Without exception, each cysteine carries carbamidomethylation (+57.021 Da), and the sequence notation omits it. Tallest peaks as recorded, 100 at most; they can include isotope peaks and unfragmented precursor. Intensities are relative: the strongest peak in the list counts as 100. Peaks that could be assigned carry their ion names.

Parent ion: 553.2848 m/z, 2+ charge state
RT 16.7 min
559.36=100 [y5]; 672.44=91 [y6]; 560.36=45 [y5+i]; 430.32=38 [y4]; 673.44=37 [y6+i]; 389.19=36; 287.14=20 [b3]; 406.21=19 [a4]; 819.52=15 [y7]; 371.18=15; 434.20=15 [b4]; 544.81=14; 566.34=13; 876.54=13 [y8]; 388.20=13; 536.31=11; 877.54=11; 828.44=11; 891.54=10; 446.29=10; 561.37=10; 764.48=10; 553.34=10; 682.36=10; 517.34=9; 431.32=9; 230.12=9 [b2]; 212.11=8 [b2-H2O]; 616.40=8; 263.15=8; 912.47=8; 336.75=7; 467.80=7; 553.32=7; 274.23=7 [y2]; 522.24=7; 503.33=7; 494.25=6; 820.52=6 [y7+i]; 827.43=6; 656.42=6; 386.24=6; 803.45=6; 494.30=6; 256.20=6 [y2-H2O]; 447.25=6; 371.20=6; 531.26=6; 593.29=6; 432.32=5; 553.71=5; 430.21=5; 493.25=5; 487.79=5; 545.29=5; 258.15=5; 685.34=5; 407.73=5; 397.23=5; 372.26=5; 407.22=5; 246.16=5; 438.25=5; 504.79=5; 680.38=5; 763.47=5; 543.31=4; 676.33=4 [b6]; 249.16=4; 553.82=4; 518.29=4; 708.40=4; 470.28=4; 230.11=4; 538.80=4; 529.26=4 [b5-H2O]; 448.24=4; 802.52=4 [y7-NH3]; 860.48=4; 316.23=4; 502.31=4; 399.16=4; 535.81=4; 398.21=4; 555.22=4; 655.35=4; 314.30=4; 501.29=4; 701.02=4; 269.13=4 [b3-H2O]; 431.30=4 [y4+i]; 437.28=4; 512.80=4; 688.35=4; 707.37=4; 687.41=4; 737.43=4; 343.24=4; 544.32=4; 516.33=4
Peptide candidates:
- DNGFIEGVVR 99%
PTMs: none; Molecular formula: C48H76N14O16; Precursor mass error: -1.2 ppm; Explained intensity: 46%; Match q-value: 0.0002; Observed mass: 1104.555 Da; Residues the ladder does not order: D1-N2, G7-V8, V9-R10

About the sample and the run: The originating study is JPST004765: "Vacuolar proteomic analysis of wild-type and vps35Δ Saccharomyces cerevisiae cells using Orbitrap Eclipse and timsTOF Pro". The origin of the sample is Saccharomyces cerevisiae. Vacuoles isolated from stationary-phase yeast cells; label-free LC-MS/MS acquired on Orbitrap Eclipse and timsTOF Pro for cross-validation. The sample: strain: BY4741; material: isolated vacuoles; genotype: wild type; time: stationary phase. Proteolysis was carried out with trypsin. Expect fragment mass errors of up to 0.5 m/z.